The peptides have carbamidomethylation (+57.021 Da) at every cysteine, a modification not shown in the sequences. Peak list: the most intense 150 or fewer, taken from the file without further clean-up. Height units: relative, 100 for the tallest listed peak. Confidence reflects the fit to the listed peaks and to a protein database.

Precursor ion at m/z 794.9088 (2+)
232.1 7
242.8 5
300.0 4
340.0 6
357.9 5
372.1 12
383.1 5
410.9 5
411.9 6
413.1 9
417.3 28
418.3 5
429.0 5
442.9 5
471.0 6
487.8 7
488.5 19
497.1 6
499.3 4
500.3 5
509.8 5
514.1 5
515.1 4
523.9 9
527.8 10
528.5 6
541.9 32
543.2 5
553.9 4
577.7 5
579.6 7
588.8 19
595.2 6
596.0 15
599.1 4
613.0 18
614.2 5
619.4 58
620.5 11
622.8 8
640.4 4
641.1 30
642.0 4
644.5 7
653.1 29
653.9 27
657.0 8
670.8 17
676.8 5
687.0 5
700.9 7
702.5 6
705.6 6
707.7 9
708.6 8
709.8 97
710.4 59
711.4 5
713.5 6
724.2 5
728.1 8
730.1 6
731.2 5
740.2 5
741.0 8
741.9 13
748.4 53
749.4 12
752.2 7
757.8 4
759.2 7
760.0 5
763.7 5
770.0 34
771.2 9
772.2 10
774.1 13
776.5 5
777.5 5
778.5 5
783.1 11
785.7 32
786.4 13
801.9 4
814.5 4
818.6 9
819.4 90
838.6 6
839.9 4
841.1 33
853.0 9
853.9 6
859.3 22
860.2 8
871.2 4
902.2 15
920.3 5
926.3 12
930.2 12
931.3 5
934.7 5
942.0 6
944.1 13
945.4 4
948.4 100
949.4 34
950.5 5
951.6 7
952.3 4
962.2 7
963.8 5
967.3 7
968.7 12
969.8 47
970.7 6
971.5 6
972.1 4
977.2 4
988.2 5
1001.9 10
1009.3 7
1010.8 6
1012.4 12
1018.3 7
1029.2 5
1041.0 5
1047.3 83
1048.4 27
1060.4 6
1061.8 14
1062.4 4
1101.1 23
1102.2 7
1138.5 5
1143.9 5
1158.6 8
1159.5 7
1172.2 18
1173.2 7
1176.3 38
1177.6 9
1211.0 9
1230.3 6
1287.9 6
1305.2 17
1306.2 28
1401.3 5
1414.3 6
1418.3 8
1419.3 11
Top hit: AVIEEVEAEMAGKGR (99%)
Modified residues: none | Error: +6.5 ppm | Intensity explained: 48% | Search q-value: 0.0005 | Protein: Phosphoglucosamine mutase (glmM, A0A2T5INY0) | Residues: 395-409 | Species: Trichococcus patagoniensis | Observed mass: 1587.803 Da
Peak labels: [(413.1, "b4"), (417.3, "y4"), (418.3, "y4 isotope"), (514.1, "a5"), (523.9, "b5-H2O or y10++"), (541.9, "b5"), (588.8, "y11++"), (619.4, "y6"), (620.5, "y6 isotope"), (641.1, "b6"), (642.0, "b6 isotope"), (653.1, "y12++"), (707.7, "b14++"), (709.8, "y13++"), (748.4, "y7"), (749.4, "y7 isotope"), (752.2, "b7-H2O"), (770.0, "b7"), (771.2, "b7 isotope"), (785.7, "precursor-H2O++"), (819.4, "y8"), (841.1, "b8"), (930.2, "y9-H2O"), (948.4, "y9"), (949.4, "y9 isotope"), (1047.3, "y10"), (1048.4, "y10 isotope"), (1172.2, "b11"), (1173.2, "b11 isotope"), (1176.3, "y11"), (1418.3, "y13")]

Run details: The biological material was derived from Trichococcus patagoniensis. Recorded for this sample: strain: DSM 18806T; material: cells; treatment: growth at 0 °C; extract: French press lysate, in-gel tryptic digest; fraction: gel slice c. The proteins underwent trypsin digestion. Fragmentation: CID; instrument: LTQ Orbitrap. Fragment m/z values are accurate only to about 0.5.